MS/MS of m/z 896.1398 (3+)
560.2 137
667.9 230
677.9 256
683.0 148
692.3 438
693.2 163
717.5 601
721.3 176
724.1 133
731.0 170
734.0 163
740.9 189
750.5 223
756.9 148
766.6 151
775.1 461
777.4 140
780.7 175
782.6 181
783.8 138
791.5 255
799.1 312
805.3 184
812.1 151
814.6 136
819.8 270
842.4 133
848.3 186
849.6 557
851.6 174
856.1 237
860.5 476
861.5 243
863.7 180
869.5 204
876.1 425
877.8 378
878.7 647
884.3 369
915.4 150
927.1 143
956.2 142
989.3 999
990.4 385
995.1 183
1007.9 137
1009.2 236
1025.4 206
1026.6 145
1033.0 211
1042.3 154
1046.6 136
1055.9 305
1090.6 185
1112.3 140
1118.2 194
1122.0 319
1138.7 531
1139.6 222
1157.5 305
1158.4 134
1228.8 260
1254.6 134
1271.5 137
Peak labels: 667.9: b12 2+ or y12-H2O 2+, 692.3: y6, 693.2: y6 isotope, 717.5: b13 2+, 775.1: y14 2+, 791.5: y7, 799.1: b14 2+, 849.6: b15 2+, 989.3: y9 or b18-H2O 2+, 1090.6: y10, 1138.7: b10, 1139.6: b10 isotope
Peptide: VLIDNVEELLPVVYTPTVGEAC[Carbamidomethyl]QK
How sure: 0.90
Mods: carbamidomethylation on C22; Calculated monoisotopic mass: 2685.3935 Da; Error: +1.5 ppm; Intensity explained: 31%; Backbone bonds with an ion: 6 of 23; From protein: Malic enzyme (KP509_23G008600, A0A8T2RZW6); Location: 124-147; Taxon: Ceratopteris richardii; Observed mass: 2685.398 Da

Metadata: The specimen is from Ceratopteris richardii. For digestion, trypsin was used. Mass spectrometer: Orbitrap Fusion. Fragment m/z values are accurate only to about 0.5.